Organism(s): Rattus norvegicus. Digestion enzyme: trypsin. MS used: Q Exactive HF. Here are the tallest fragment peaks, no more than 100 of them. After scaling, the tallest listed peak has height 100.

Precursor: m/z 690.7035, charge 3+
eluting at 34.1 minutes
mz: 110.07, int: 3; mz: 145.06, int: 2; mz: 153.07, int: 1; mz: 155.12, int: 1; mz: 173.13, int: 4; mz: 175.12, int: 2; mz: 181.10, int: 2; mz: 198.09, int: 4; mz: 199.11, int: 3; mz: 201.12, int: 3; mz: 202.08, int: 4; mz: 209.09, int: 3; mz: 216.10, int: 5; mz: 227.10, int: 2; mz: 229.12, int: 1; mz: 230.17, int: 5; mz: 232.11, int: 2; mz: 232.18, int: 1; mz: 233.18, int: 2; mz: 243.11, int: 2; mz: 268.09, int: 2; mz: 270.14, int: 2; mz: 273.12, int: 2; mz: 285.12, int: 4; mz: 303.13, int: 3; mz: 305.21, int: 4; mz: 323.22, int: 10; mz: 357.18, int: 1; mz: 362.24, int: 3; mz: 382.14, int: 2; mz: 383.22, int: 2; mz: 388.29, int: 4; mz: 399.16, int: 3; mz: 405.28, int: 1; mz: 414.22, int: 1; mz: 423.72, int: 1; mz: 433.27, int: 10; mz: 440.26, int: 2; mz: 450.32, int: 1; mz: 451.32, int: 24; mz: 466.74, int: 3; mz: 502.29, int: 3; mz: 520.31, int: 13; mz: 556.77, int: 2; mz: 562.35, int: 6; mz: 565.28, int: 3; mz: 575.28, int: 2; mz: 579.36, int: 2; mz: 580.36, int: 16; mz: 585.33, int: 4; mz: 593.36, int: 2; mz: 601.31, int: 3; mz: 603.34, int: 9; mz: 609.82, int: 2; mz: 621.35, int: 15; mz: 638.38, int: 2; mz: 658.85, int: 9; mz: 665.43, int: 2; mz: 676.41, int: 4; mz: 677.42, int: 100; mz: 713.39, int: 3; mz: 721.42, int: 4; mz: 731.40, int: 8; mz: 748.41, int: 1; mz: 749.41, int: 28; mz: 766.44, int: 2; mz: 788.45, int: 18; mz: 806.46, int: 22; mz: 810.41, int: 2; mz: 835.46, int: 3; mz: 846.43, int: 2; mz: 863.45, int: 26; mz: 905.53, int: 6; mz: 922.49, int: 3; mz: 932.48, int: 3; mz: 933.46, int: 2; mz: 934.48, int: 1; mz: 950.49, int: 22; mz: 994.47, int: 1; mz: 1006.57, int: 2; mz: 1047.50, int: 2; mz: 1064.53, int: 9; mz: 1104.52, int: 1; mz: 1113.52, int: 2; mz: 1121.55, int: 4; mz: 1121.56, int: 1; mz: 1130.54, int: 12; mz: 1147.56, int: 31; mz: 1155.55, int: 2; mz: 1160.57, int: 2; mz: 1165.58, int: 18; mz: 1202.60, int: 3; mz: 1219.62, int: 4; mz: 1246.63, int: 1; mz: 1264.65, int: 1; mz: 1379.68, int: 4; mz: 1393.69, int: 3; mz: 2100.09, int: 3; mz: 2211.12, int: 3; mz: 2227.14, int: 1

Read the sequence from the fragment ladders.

For the precursor at m/z 690.7035 in charge state 3+, the neutral mass is 2069.089 Da.

From the C-terminus, the y series, with water plus one proton (19.018) as its origin:
y1 451.32: +432.30 = K(+304.21)
y2 580.36: +129.04 = E
y3 677.42: +97.06 = P
y4 806.46: +129.04 = E
y5 905.53: +99.07 = V
y6 1006.57: +101.04 = T
From the end of the y ladder to the whole peptide (MH+): 1063.53 = an unassigned stretch

For the b series, read from the N-terminus and start from a proton (1.007):
b1 362.24: +361.23 = G with the terminal +304.21
b2 433.27: +71.03 = A
b3 520.31: +87.04 = S
b4 621.35: +101.04 = T
b5 749.41: +128.06 = Q
b6 863.45: +114.04 = N
b7 950.49: +87.04 = S
b8 1064.53: +114.04 = N
b9 1165.58: +101.05 = T
b10 1264.65: +99.07 = V
b11 1393.69: +129.04 = E
Subtracting water and the last b ion from MH+: 658.40 = an unassigned stretch

The spectrum is assigned to [+304.2071]-GASTQNSNTVEPEK[+304.2071], calculated mass 2069.089 Da.

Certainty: 0.99
Fragment ions: y1 = 451.32 | y2 = 580.36 | y3 = 677.42 | y4 = 806.46 | y5 = 905.53 | y6 = 1006.57 | b1 = 362.24 | b2 = 433.27 | b3 = 520.31 | b4 = 621.35 | b5 = 749.41 | b6 = 863.45 | b7 = 950.49 | b8 = 1064.53 | b9 = 1165.58 | b10 = 1264.65 | b11 = 1393.69 | y2-H2O = 562.35 | y4-H2O = 788.45 | y12-H2O++ = 810.41 | b3-H2O = 502.29 | b4-H2O = 603.34 | b5-H2O = 731.40 | b6-NH3 = 846.43 | b7-H2O = 932.48 | b7-NH3 = 933.46 | b8-NH3 = 1047.50 | b9-H2O = 1147.56 | b10-H2O = 1246.63 | a2 = 405.28 | a4 = 593.36 | a5 = 721.42 | a6 = 835.46 | a7 = 922.49 | internal TV-CO = 173.13 | internal NT-H2O = 198.09 | internal EP-CO = 199.11 | internal TV = 201.12 | internal NS = 202.08 | internal EP-H2O = 209.09 | internal NT = 216.10 | internal EP = 227.10 | internal VE = 229.12 | internal QN = 243.11 | internal SNT-H2O = 285.12 | internal SNT = 303.13 | tag ion = 305.21